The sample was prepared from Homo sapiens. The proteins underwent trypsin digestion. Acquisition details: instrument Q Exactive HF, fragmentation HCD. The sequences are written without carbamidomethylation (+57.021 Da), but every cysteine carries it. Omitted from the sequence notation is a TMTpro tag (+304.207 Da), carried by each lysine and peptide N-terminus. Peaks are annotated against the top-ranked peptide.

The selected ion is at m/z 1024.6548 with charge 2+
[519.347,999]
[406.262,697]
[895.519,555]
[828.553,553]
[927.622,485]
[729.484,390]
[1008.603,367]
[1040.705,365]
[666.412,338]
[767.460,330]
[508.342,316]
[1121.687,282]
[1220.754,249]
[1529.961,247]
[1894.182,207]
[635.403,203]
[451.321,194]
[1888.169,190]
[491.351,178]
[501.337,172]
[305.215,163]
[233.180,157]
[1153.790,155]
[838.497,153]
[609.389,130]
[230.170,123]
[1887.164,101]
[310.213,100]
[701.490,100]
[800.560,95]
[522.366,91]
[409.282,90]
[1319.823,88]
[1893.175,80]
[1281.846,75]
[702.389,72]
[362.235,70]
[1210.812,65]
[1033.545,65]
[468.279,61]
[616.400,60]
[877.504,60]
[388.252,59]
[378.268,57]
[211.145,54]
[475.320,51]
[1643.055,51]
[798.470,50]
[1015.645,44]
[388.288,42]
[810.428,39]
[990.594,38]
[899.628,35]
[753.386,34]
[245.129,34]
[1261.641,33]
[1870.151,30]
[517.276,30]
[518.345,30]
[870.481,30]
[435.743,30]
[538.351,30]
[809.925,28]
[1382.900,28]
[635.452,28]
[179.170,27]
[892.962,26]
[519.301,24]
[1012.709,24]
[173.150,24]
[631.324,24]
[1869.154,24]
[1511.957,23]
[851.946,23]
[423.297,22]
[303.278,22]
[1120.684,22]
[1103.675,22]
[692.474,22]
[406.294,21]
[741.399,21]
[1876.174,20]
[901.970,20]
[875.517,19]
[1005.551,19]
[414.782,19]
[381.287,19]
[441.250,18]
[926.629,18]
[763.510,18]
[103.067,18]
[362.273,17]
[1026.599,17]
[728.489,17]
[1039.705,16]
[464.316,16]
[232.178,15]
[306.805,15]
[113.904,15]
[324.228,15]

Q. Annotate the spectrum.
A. y1 +K (451.321), y2 +G (508.342), y3 +T (609.389), y4 +G (666.412), y5 +T (767.460), y6 +A (838.497), y7 +G (895.519), y8 +L (1008.603), y9 +I (1121.687), y10 +V (1220.754), y11 +V (1319.823), y13 +PL (1529.961), y14 +L (1643.055), b1 +T (406.262), b2 +L (519.347), b3 +P (616.400), b4 +L (729.484), b5 +V (828.553), b6 +V (927.622), b7 +I (1040.705), b8 +L (1153.790), b9 +G (1210.812), b10 +A (1281.846), b11 +T (1382.900), y7-H2O (877.504), y8-H2O (990.594), y9-H2O (1103.675), y13-H2O (1511.957), b2-H2O (501.337), a1 (378.268), a2 (491.351), a4 (701.490), a5 (800.560), a6 (899.628), a7 (1012.709), prec-H2O++ (1015.645), int(LP) (211.145), int(PLV) (310.213), int(LPL) (324.228), int(PLVV) (409.282), int(LPLV) (423.297), int(PLVVI) (522.366), int(PLVVIL) (635.452), cleaved tag (305.215)

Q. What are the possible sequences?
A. TLPLVVILGATGTGK, probability 99%

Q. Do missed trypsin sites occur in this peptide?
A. No site was missed.

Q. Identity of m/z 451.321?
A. m/z 451.321 is labelled y1, which refers to the last residue (K), charge 1+.

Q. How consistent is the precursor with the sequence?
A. Calculation gives m/z 1024.6524, hence an error of +2.4 ppm.